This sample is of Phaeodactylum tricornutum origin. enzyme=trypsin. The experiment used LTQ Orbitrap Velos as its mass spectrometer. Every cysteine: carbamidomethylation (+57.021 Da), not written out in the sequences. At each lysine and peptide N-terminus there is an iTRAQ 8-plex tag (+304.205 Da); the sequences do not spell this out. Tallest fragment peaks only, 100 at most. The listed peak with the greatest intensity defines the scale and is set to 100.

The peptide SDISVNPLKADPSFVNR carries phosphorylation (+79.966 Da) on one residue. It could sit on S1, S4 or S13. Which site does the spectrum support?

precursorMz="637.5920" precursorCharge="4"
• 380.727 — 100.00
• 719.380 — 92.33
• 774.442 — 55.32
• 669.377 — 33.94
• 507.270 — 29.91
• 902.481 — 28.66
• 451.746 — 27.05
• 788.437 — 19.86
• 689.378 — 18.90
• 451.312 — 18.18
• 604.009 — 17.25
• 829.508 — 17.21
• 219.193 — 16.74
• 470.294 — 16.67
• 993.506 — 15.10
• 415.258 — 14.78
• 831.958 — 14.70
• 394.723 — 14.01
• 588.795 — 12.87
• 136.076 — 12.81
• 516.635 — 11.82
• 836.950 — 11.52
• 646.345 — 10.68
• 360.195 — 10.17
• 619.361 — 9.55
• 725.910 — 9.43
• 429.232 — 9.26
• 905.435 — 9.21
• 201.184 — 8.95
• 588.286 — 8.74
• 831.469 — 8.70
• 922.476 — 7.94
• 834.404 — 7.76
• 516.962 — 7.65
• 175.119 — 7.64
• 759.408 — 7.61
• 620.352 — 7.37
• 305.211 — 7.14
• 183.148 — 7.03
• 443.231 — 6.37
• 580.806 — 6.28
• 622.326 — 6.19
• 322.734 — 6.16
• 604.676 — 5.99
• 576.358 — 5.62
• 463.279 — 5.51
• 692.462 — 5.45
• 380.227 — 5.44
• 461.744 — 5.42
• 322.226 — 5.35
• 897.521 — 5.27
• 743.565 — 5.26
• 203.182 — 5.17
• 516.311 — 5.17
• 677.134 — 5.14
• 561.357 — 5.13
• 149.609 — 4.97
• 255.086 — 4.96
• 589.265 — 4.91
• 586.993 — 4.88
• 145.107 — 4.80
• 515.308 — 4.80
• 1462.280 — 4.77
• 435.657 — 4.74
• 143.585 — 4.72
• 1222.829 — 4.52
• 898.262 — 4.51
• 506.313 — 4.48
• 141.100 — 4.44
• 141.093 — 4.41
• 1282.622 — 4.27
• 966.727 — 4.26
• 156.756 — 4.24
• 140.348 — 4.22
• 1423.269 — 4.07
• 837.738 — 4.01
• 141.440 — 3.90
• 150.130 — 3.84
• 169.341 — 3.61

S4, not S1, is consistent with b2 at 507.270 and b3 at 620.352. Evidence: y11^3+ at 516.635, y9^2+ at 669.377 and y11^2+ at 774.442. Fits S4. Does not fit S13. The peptide is SDIS[Phospho]VNPLKADPSFVNR; the site is S4.

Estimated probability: 0.99
Explained peaks: 719.38: y6, 774.44: y11^2+, 669.38: y9^2+, 507.27: b2, 902.48: b6-98, 788.44: b5-98, 689.38: b4-98, 829.51: PLKAD internal, 516.64: y11^3+, 360.20: y6^2+, 725.91: y10^2+, 905.44: y8, 831.47: y12^2+, 834.40: y7, 175.12: y1, 620.35: b3, 305.21: cleaved tag, 622.33: y5